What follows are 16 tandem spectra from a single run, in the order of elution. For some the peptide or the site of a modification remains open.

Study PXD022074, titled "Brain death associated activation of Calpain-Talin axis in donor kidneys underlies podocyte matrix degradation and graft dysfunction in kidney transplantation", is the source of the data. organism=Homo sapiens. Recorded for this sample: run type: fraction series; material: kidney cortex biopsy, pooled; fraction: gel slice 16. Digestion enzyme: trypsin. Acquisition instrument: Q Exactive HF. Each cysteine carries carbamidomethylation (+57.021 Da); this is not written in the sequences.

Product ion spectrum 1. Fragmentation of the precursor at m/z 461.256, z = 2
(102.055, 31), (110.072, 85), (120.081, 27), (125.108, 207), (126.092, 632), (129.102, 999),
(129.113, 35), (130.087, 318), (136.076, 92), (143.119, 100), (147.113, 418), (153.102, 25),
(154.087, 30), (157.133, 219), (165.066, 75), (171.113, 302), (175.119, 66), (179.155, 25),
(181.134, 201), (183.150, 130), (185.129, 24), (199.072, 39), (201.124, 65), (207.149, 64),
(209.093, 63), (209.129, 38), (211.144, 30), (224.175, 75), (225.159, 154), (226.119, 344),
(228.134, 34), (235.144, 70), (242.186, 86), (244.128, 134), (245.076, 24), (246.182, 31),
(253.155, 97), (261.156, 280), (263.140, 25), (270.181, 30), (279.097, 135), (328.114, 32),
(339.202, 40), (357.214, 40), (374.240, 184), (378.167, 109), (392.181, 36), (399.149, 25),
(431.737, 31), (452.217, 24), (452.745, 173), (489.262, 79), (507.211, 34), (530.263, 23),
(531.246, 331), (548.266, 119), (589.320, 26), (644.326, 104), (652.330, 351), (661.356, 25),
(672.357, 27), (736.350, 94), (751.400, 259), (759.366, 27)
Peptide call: (ac)-KVYDLNK
Confidence: fairly confident
Peak labels:
(102.055, 31) ?, (110.072, 85) ?, (120.081, 27) ?, (125.108, 207) ?, (126.092, 632) ?, (129.102, 999) y1-H2O+,
(129.113, 35) ?, (130.087, 318) y1-NH3+, (136.076, 92) immonium Y, (143.119, 100) a1+, (147.113, 418) y1+, (153.102, 25) ?,
(154.087, 30) ?, (157.133, 219) ?, (165.066, 75) ?, (171.113, 302) b1+, (175.119, 66) ?, (179.155, 25) ?,
(181.134, 201) ?, (183.150, 130) ?, (185.129, 24) ?, (199.072, 39) ?, (201.124, 65) ?, (207.149, 64) ?,
(209.093, 63) ?, (209.129, 38) ?, (211.144, 30) ?, (224.175, 75) ?, (225.159, 154) ?, (226.119, 344) ?,
(228.134, 34) LN internal, (235.144, 70) VY-CO internal, (242.186, 86) a2+, (244.128, 134) y2-NH3+, (245.076, 24) ?, (246.182, 31) ?,
(253.155, 97) b2-NH3+, (261.156, 280) y2+, (263.140, 25) VY internal, (270.181, 30) b2+, (279.097, 135) YD internal, (328.114, 32) ?,
(339.202, 40) ?, (357.214, 40) y3-NH3+, (374.240, 184) y3+, (378.167, 109) VYD internal, (392.181, 36) YDL internal, (399.149, 25) ?,
(431.737, 31) ?, (452.217, 24) ?, (452.745, 173) precursor-NH3++, (489.262, 79) y4+, (507.211, 34) ?, (530.263, 23) b4-H2O+,
(531.246, 331) b4-NH3+, (548.266, 119) b4+, (589.320, 26) ?, (644.326, 104) b5-NH3+, (652.330, 351) y5+, (661.356, 25) b5+,
(672.357, 27) ?, (736.350, 94) ?, (751.400, 259) y6+, (759.366, 27) ?

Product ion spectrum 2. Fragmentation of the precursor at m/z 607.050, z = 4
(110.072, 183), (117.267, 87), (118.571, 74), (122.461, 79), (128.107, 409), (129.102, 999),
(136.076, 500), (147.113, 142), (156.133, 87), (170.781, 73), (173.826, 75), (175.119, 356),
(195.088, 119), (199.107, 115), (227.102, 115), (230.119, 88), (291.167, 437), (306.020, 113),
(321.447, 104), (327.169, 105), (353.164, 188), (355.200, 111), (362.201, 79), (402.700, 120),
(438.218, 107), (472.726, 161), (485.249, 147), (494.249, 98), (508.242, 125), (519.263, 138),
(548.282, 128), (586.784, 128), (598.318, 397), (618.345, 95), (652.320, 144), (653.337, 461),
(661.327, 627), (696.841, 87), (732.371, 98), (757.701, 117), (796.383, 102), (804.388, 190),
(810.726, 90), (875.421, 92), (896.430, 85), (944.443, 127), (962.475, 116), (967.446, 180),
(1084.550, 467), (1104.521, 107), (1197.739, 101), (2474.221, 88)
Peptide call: (ac)-LYDRDVASAAPEKAENPAGHGSK
Confidence: leaning
Peak labels:
(110.072, 183) immonium H, (117.267, 87) ?, (118.571, 74) ?, (122.461, 79) ?, (128.107, 409) a1+, (129.102, 999) y1-H2O+,
(136.076, 500) immonium Y, (147.113, 142) y1+, (156.133, 87) ?, (170.781, 73) ?, (173.826, 75) ?, (175.119, 356) ?,
(195.088, 119) GH internal, (199.107, 115) PE-CO internal, (227.102, 115) PE internal, (230.119, 88) ?, (291.167, 437) y3+, (306.020, 113) ?,
(321.447, 104) ?, (327.169, 105) y7++, (353.164, 188) b5++, (355.200, 111) PEK internal, (362.201, 79) ?, (402.700, 120) b6++,
(438.218, 107) b7++, (472.726, 161) b8-H2O++, (485.249, 147) y5+, (494.249, 98) ?, (508.242, 125) b9-H2O++, (519.263, 138) ?,
(548.282, 128) y11++, (586.784, 128) ?, (598.318, 397) ?, (618.345, 95) ?, (652.320, 144) y13-H2O++, (653.337, 461) y7+,
(661.327, 627) y13++, (696.841, 87) y14++, (732.371, 98) y15++, (757.701, 117) ?, (796.383, 102) ?, (804.388, 190) b6+,
(810.726, 90) ?, (875.421, 92) b7+, (896.430, 85) y9+, (944.443, 127) b8-H2O+, (962.475, 116) b8+, (967.446, 180) y10+,
(1084.550, 467) ?, (1104.521, 107) b10+, (1197.739, 101) ?, (2474.221, 88) ?

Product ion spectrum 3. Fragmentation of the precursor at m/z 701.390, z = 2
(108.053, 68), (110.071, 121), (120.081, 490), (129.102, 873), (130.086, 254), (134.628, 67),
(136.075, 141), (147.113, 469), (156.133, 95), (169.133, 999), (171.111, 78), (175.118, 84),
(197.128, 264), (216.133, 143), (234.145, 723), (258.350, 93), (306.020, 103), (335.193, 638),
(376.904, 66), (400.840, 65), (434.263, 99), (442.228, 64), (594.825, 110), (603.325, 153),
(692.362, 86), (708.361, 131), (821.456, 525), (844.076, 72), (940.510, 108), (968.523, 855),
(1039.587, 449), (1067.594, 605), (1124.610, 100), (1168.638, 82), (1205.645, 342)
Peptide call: (+26)-AVPREELFVTSK
Confidence: fairly confident
Peak labels:
(108.053, 68) ?, (110.071, 121) ?, (120.081, 490) immonium F, (129.102, 873) y1-H2O+, (130.086, 254) y1-NH3+, (134.628, 67) ?,
(136.075, 141) ?, (147.113, 469) y1+, (156.133, 95) ?, (169.133, 999) a2+, (171.111, 78) ?, (175.118, 84) ?,
(197.128, 264) b2+, (216.133, 143) y2-H2O+, (234.145, 723) y2+, (258.350, 93) ?, (306.020, 103) ?, (335.193, 638) y3+,
(376.904, 66) ?, (400.840, 65) ?, (434.263, 99) y4+, (442.228, 64) ?, (594.825, 110) y10-NH3++, (603.325, 153) y10++,
(692.362, 86) ?, (708.361, 131) b6+, (821.456, 525) b7+, (844.076, 72) ?, (940.510, 108) ?, (968.523, 855) b8+,
(1039.587, 449) a9+, (1067.594, 605) b9+, (1124.610, 100) ?, (1168.638, 82) b10+, (1205.645, 342) y10+

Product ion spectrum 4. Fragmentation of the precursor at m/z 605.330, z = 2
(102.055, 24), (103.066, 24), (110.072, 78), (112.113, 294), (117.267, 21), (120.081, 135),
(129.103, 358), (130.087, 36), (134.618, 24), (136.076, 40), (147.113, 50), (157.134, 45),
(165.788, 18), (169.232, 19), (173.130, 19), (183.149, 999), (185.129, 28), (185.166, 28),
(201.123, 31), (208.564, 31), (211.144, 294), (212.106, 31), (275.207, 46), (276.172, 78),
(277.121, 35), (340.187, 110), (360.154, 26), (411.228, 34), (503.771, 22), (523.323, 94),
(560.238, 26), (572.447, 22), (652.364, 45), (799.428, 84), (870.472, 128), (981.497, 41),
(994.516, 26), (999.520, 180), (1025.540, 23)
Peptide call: (+26)-ALEAFETFKK
Confidence: leaning
Peak labels:
(102.055, 24) immonium E, (103.066, 24) ?, (110.072, 78) ?, (112.113, 294) ?, (117.267, 21) ?, (120.081, 135) immonium F,
(129.103, 358) y1-H2O+, (130.087, 36) y1-NH3+, (134.618, 24) ?, (136.076, 40) ?, (147.113, 50) y1+, (157.134, 45) ?,
(165.788, 18) ?, (169.232, 19) ?, (173.130, 19) ?, (183.149, 999) a2+, (185.129, 28) ?, (185.166, 28) ?,
(201.123, 31) ?, (208.564, 31) ?, (211.144, 294) b2+, (212.106, 31) ?, (275.207, 46) y2+, (276.172, 78) FK internal,
(277.121, 35) FE internal, (340.187, 110) b3+, (360.154, 26) ?, (411.228, 34) b4+, (503.771, 22) ?, (523.323, 94) y4+,
(560.238, 26) ?, (572.447, 22) ?, (652.364, 45) y5+, (799.428, 84) y6+, (870.472, 128) y7+, (981.497, 41) y8-H2O+,
(994.516, 26) ?, (999.520, 180) y8+, (1025.540, 23) ?

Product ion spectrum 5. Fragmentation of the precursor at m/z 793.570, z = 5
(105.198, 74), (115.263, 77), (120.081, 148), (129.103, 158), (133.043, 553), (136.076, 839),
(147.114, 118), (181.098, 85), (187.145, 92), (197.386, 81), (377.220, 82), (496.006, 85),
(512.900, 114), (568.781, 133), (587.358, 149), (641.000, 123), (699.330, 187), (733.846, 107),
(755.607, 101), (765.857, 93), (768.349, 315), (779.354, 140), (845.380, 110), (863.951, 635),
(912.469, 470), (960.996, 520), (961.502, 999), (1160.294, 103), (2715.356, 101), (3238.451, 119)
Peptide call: TLTHEHLAMTFDCCYCPPPPCQEAISKEPIVMK at M+3
Confidence: fairly confident
Peak labels:
(105.198, 74) ?, (115.263, 77) ?, (120.081, 148) immonium F, (129.103, 158) y1-H2O+, (133.043, 553) immonium C(cam), (136.076, 839) immonium Y,
(147.114, 118) y1+, (181.098, 85) ?, (187.145, 92) a2+, (197.386, 81) ?, (377.220, 82) y3+, (496.006, 85) ?,
(512.900, 114) ?, (568.781, 133) ?, (587.358, 149) y5+, (641.000, 123) y17+++, (699.330, 187) b12++, (733.846, 107) ?,
(755.607, 101) ?, (765.857, 93) ?, (768.349, 315) ?, (779.354, 140) b13++, (845.380, 110) ?, (863.951, 635) y15++,
(912.469, 470) y16++, (960.996, 520) y17++, (961.502, 999) y17++ isotope, (1160.294, 103) ?, (2715.356, 101) ?, (3238.451, 119) ?

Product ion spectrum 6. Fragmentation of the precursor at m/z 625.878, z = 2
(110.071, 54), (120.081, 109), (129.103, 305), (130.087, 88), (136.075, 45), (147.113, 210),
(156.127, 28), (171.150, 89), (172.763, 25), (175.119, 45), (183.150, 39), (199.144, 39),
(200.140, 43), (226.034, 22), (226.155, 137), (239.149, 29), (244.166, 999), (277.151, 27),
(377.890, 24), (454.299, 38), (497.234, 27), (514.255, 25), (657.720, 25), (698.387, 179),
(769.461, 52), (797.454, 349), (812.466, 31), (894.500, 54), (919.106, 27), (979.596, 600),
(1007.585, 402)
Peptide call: (ac)-LRSDIAVPIPK
Confidence: leaning
Peak labels:
(110.071, 54) ?, (120.081, 109) ?, (129.103, 305) y1-H2O+, (130.087, 88) y1-NH3+, (136.075, 45) ?, (147.113, 210) y1+,
(156.127, 28) ?, (171.150, 89) ?, (172.763, 25) ?, (175.119, 45) ?, (183.150, 39) ?, (199.144, 39) ?,
(200.140, 43) ?, (226.034, 22) ?, (226.155, 137) y2-H2O+, (239.149, 29) ?, (244.166, 999) y2+, (277.151, 27) ?,
(377.890, 24) ?, (454.299, 38) y4+, (497.234, 27) b4-NH3+, (514.255, 25) b4+, (657.720, 25) ?, (698.387, 179) b6+,
(769.461, 52) a7+, (797.454, 349) b7+, (812.466, 31) ?, (894.500, 54) b8+, (919.106, 27) ?, (979.596, 600) a9+,
(1007.585, 402) b9+

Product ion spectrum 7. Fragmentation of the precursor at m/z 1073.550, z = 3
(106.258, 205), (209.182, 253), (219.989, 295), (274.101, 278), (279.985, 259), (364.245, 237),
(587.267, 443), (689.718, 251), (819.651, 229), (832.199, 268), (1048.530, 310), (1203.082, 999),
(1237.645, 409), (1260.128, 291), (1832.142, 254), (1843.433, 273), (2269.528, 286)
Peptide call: SGEEALIIPPDAVAVDCKDPDDVVPVGQRR at M+1
Confidence: tentative
Peak labels:
(106.258, 205) ?, (209.182, 253) ?, (219.989, 295) ?, (274.101, 278) b3+, (279.985, 259) ?, (364.245, 237) ?,
(587.267, 443) b6+, (689.718, 251) ?, (819.651, 229) ?, (832.199, 268) ?, (1048.530, 310) y19++, (1203.082, 999) y22++,
(1237.645, 409) y11+, (1260.128, 291) ?, (1832.142, 254) ?, (1843.433, 273) ?, (2269.528, 286) ?

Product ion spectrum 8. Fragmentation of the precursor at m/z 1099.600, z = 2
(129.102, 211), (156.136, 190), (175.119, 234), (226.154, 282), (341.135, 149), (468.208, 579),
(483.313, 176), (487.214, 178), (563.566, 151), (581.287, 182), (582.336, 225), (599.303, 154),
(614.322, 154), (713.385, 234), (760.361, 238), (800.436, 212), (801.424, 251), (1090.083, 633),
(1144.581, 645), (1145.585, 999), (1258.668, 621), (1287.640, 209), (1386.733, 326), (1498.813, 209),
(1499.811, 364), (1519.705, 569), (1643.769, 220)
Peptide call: EIGADLVLQISKESPQEIAR at M+2
Confidence: leaning
Runners-up: EIGADLVLQ(deam)ISKESPQEIAR at M+1 [doubtful]; EIGADLVLQISKESPQ(deam)EIAR at M+1 [doubtful]
Deamidation and a 13C precursor both add about 1 Da.
Peak labels, taking the likeliest candidate:
(129.102, 211) ?, (156.136, 190) ?, (175.119, 234) y1+, (226.154, 282) ?, (341.135, 149) ?, (468.208, 579) b5-H2O+,
(483.313, 176) ?, (487.214, 178) ?, (563.566, 151) ?, (581.287, 182) b6-H2O+, (582.336, 225) ?, (599.303, 154) b6+,
(614.322, 154) ?, (713.385, 234) y6+, (760.361, 238) ?, (800.436, 212) y7+, (801.424, 251) ?, (1090.083, 633) precursor-NH3++,
(1144.581, 645) y10+, (1145.585, 999) y10+ isotope, (1258.668, 621) ?, (1287.640, 209) ?, (1386.733, 326) ?, (1498.813, 209) y13+,
(1499.811, 364) y13+ isotope, (1519.705, 569) ?, (1643.769, 220) ?

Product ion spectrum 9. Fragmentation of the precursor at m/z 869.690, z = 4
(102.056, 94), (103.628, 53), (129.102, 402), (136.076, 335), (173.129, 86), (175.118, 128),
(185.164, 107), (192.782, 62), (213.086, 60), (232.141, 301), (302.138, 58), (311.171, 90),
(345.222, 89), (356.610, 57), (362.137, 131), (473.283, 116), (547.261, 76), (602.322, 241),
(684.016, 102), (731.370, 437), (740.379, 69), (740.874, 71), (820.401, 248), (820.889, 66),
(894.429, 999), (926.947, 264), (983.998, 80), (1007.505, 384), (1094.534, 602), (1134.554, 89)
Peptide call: VLKQDGKYFTQGNCVNLTEALSLYEEQLGR at M+2
Confidence: fairly confident
Peak labels:
(102.056, 94) immonium E, (103.628, 53) ?, (129.102, 402) ?, (136.076, 335) immonium Y, (173.129, 86) ?, (175.118, 128) y1+,
(185.164, 107) a2+, (192.782, 62) ?, (213.086, 60) ?, (232.141, 301) y2+, (302.138, 58) ?, (311.171, 90) ?,
(345.222, 89) y3+, (356.610, 57) ?, (362.137, 131) ?, (473.283, 116) y4+, (547.261, 76) b14+++, (602.322, 241) y5+,
(684.016, 102) ?, (731.370, 437) y6+, (740.379, 69) b13++, (740.874, 71) ?, (820.401, 248) b14++, (820.889, 66) ?,
(894.429, 999) y7+, (926.947, 264) b16++, (983.998, 80) ?, (1007.505, 384) y8+, (1094.534, 602) y9+, (1134.554, 89) ?

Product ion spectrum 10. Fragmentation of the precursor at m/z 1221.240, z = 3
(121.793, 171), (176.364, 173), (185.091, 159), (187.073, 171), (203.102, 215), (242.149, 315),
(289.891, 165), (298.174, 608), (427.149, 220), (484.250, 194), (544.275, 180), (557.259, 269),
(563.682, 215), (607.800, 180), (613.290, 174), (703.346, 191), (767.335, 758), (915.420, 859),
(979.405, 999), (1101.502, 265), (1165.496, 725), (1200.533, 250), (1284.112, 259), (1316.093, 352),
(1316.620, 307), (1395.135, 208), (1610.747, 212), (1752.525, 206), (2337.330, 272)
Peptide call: TTIQGEEISAPICIAPTGFHCLVWPDGEM(ox)STAR at M+1
Confidence: tentative
Runners-up: TTIQ(deam)GEEISAPICIAPTGFHCLVWPDGEM(ox)STAR [doubtful]
Deamidation and a 13C precursor both add about 1 Da.
Peak labels, taking the likeliest candidate:
(121.793, 171) ?, (176.364, 173) ?, (185.091, 159) b2-H2O+, (187.073, 171) ?, (203.102, 215) b2+, (242.149, 315) IQ internal,
(289.891, 165) ?, (298.174, 608) b3-H2O+, (427.149, 220) ?, (484.250, 194) ?, (544.275, 180) ?, (557.259, 269) ?,
(563.682, 215) ?, (607.800, 180) ?, (613.290, 174) b6-NH3+, (703.346, 191) ?, (767.335, 758) y7+, (915.420, 859) ?,
(979.405, 999) y9+, (1101.502, 265) ?, (1165.496, 725) y10+, (1200.533, 250) ?, (1284.112, 259) y23-CH4SO++, (1316.093, 352) y23++,
(1316.620, 307) ?, (1395.135, 208) y25++, (1610.747, 212) ?, (1752.525, 206) ?, (2337.330, 272) ?

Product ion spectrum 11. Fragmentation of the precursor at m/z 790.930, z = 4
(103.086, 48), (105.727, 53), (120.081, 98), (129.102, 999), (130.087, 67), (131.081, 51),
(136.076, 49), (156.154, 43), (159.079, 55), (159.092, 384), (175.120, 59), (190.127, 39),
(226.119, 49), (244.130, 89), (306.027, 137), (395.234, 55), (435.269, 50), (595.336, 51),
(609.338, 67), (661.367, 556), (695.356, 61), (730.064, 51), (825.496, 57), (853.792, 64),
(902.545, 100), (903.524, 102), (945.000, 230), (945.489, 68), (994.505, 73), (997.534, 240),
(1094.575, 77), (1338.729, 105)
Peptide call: SAKDSLAWLSLVKEELGDEWLKPELFR at M+1
Confidence: fairly confident
Peak labels:
(103.086, 48) ?, (105.727, 53) ?, (120.081, 98) immonium F, (129.102, 999) ?, (130.087, 67) ?, (131.081, 51) a2+,
(136.076, 49) ?, (156.154, 43) ?, (159.079, 55) b2+, (159.092, 384) immonium W, (175.120, 59) y1+, (190.127, 39) ?,
(226.119, 49) ?, (244.130, 89) KD internal, (306.027, 137) ?, (395.234, 55) y6++, (435.269, 50) y3+, (595.336, 51) ?,
(609.338, 67) y9++, (661.367, 556) y5+, (695.356, 61) y11++, (730.064, 51) y18+++, (825.496, 57) ?, (853.792, 64) ?,
(902.545, 100) y7+, (903.524, 102) ?, (945.000, 230) y15++, (945.489, 68) ?, (994.505, 73) ?, (997.534, 240) ?,
(1094.575, 77) y18++, (1338.729, 105) ?

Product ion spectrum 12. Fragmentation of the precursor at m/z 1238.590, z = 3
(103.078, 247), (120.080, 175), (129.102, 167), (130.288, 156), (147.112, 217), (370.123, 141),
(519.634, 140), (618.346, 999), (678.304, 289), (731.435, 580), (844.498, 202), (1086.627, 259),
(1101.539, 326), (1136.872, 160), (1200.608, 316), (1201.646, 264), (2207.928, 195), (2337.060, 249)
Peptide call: MENFRPNIVVTGCDAFEEDTWDELLIGSVEVK at M+1
Confidence: fairly confident
Peak labels:
(103.078, 247) ?, (120.080, 175) immonium F, (129.102, 167) y1-H2O+, (130.288, 156) ?, (147.112, 217) y1+, (370.123, 141) ?,
(519.634, 140) ?, (618.346, 999) y6+, (678.304, 289) b5+, (731.435, 580) y7+, (844.498, 202) y8+, (1086.627, 259) y10+,
(1101.539, 326) b9+, (1136.872, 160) ?, (1200.608, 316) b10+, (1201.646, 264) y11+, (2207.928, 195) b19-NH3+, (2337.060, 249) y20-H2O+

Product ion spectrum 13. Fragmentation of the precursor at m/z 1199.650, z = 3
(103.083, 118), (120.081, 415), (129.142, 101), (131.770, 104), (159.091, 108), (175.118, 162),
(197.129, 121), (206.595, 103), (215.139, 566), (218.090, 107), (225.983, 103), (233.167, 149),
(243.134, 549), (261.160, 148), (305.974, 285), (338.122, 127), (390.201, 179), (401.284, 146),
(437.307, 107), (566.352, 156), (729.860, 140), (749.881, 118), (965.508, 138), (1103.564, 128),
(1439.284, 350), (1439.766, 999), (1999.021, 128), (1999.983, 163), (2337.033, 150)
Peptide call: EIFLSQPILLELEAPLKICGDIHGQYTDLLR at M+2
Confidence: tentative
Peak labels:
(103.083, 118) ?, (120.081, 415) immonium F, (129.142, 101) ?, (131.770, 104) ?, (159.091, 108) ?, (175.118, 162) y1+,
(197.129, 121) ?, (206.595, 103) ?, (215.139, 566) a2+, (218.090, 107) ?, (225.983, 103) ?, (233.167, 149) ?,
(243.134, 549) b2+, (261.160, 148) IF internal, (305.974, 285) ?, (338.122, 127) ?, (390.201, 179) b3+, (401.284, 146) y3+,
(437.307, 107) ?, (566.352, 156) PILLE internal, (729.860, 140) ?, (749.881, 118) ?, (965.508, 138) y8+, (1103.564, 128) ?,
(1439.284, 350) y25++, (1439.766, 999) ?, (1999.021, 128) y17+, (1999.983, 163) ?, (2337.033, 150) ?

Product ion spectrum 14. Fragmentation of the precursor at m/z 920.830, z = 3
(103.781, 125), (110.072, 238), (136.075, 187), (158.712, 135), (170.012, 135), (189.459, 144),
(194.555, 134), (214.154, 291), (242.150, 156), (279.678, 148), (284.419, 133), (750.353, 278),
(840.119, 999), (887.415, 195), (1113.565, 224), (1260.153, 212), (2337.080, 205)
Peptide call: QLPPGLESLN(deam)VSVAAGILLHSICSQR
Confidence: tentative
Runners-up: QLPPGLESLNVSVAAGILLHSICSQR at M+1 [doubtful]
Deamidation and a 13C precursor both add about 1 Da.
Peak labels, taking the likeliest candidate:
(103.781, 125) ?, (110.072, 238) immonium H, (136.075, 187) ?, (158.712, 135) ?, (170.012, 135) ?, (189.459, 144) ?,
(194.555, 134) ?, (214.154, 291) a2+, (242.150, 156) b2+, (279.678, 148) ?, (284.419, 133) ?, (750.353, 278) y6+,
(840.119, 999) ?, (887.415, 195) y7+, (1113.565, 224) y9+, (1260.153, 212) y24++, (2337.080, 205) ?

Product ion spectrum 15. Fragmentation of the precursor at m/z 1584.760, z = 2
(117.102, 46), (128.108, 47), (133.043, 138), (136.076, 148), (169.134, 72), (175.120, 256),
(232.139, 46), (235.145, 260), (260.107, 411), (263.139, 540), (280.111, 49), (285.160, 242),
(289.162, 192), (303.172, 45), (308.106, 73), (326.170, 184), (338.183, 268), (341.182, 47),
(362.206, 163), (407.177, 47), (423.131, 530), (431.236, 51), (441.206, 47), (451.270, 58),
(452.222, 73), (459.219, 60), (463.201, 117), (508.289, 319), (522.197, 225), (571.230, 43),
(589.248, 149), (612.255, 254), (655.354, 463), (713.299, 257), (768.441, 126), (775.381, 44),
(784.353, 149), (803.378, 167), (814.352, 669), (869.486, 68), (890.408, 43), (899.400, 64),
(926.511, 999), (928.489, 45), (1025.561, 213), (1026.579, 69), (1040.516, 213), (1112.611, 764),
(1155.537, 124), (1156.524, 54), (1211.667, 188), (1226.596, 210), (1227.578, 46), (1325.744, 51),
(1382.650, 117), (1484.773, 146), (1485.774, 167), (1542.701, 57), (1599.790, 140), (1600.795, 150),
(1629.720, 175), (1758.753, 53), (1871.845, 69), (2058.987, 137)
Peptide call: YVVCFDPLDGSSN(deam)IDCLVSVGTIFGIYR at M+1
Confidence: leaning
Runners-up: YVVCFDPLDGSSNIDCLVSVGTIFGIYR at M+2 [doubtful]
Deamidation and a 13C precursor both add about 1 Da.
Peak labels, taking the likeliest candidate:
(117.102, 46) ?, (128.108, 47) ?, (133.043, 138) immonium C(cam), (136.076, 148) immonium Y, (169.134, 72) ?, (175.120, 256) y1+,
(232.139, 46) ?, (235.145, 260) a2+, (260.107, 411) VC internal, (263.139, 540) b2+, (280.111, 49) CF-CO internal, (285.160, 242) ?,
(289.162, 192) ?, (303.172, 45) ?, (308.106, 73) CF internal, (326.170, 184) DPL internal, (338.183, 268) y2+, (341.182, 47) ?,
(362.206, 163) b3+, (407.177, 47) VCF internal, (423.131, 530) CFD internal, (431.236, 51) ?, (441.206, 47) ?, (451.270, 58) y3+,
(452.222, 73) ?, (459.219, 60) ?, (463.201, 117) ?, (508.289, 319) y4+, (522.197, 225) VCFD internal, (571.230, 43) ?,
(589.248, 149) ?, (612.255, 254) ?, (655.354, 463) y5+, (713.299, 257) ?, (768.441, 126) y6+, (775.381, 44) ?,
(784.353, 149) ?, (803.378, 167) ?, (814.352, 669) ?, (869.486, 68) y7+, (890.408, 43) ?, (899.400, 64) ?,
(926.511, 999) y8+, (928.489, 45) ?, (1025.561, 213) y9+, (1026.579, 69) ?, (1040.516, 213) ?, (1112.611, 764) y10+,
(1155.537, 124) ?, (1156.524, 54) ?, (1211.667, 188) y11+, (1226.596, 210) ?, (1227.578, 46) ?, (1325.744, 51) ?,
(1382.650, 117) ?, (1484.773, 146) y13+, (1485.774, 167) y13+ isotope, (1542.701, 57) ?, (1599.790, 140) ?, (1600.795, 150) ?,
(1629.720, 175) ?, (1758.753, 53) ?, (1871.845, 69) ?, (2058.987, 137) y19+

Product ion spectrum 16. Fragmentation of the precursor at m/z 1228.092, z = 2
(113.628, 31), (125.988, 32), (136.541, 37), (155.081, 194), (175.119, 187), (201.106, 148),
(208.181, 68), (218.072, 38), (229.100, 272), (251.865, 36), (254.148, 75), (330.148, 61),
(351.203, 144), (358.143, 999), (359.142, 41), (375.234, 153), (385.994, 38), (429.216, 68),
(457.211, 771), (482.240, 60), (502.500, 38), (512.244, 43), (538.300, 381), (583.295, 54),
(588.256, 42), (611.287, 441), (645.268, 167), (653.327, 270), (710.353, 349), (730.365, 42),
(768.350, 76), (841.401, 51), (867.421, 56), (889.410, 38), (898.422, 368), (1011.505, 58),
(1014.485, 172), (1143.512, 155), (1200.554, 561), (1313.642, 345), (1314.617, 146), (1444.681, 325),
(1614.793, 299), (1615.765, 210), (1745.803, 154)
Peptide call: (+26)-AGVPMEVMGLMLGEFVDDYTVR
Confidence: fairly confident
Peak labels:
(113.628, 31) ?, (125.988, 32) ?, (136.541, 37) ?, (155.081, 194) b2+, (175.119, 187) y1+, (201.106, 148) PM-CO internal,
(208.181, 68) ?, (218.072, 38) ?, (229.100, 272) PM internal, (251.865, 36) ?, (254.148, 75) b3+, (330.148, 61) ?,
(351.203, 144) b4+, (358.143, 999) PME internal, (359.142, 41) ?, (375.234, 153) y3+, (385.994, 38) ?, (429.216, 68) ?,
(457.211, 771) VPME internal, (482.240, 60) b5+, (502.500, 38) ?, (512.244, 43) ?, (538.300, 381) y4+, (583.295, 54) a6+,
(588.256, 42) PMEVM internal, (611.287, 441) b6+, (645.268, 167) ?, (653.327, 270) y5+, (710.353, 349) b7+, (730.365, 42) ?,
(768.350, 76) y6+, (841.401, 51) b8+, (867.421, 56) y7+, (889.410, 38) ?, (898.422, 368) b9+, (1011.505, 58) b10+,
(1014.485, 172) y8+, (1143.512, 155) y9+, (1200.554, 561) y10+, (1313.642, 345) y11+, (1314.617, 146) ?, (1444.681, 325) y12+,
(1614.793, 299) y14+, (1615.765, 210) ?, (1745.803, 154) y15+